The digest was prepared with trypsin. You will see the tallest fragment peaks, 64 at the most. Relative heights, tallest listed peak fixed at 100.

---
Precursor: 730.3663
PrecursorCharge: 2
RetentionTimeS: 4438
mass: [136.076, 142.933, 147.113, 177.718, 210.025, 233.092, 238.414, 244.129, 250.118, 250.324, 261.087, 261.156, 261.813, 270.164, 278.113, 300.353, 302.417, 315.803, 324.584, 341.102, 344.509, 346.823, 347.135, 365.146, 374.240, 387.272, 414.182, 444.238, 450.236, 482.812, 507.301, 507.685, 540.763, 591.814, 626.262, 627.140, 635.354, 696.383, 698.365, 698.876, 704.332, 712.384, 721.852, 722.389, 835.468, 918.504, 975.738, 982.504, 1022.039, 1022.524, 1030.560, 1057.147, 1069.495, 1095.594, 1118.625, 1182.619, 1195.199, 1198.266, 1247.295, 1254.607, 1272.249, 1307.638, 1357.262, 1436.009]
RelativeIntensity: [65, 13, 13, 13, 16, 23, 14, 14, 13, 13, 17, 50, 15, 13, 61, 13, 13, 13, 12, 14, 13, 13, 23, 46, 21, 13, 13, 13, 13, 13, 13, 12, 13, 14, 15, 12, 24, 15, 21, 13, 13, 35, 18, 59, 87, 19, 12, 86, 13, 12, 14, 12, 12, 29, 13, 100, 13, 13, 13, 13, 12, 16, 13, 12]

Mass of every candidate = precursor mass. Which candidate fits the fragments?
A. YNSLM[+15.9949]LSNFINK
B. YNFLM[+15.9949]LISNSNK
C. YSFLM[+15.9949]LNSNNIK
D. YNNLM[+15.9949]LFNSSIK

A fits best.

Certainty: near certain, 99%
Fragment matches:
136.08: immonium Y
147.11: y1
244.13: y2-17
250.12: a2
261.09: b2-17
261.16: y2
278.11: b2
347.14: b3-18
365.15: b3
374.24: y3
591.81: y10(2+)
635.35: y5
698.37: prec-64(2+)
721.85: prec-17(2+)
722.39: y6
835.47: y7
918.50: y8-64
982.50: y8
1095.59: y9
1118.63: y10-64
1182.62: y10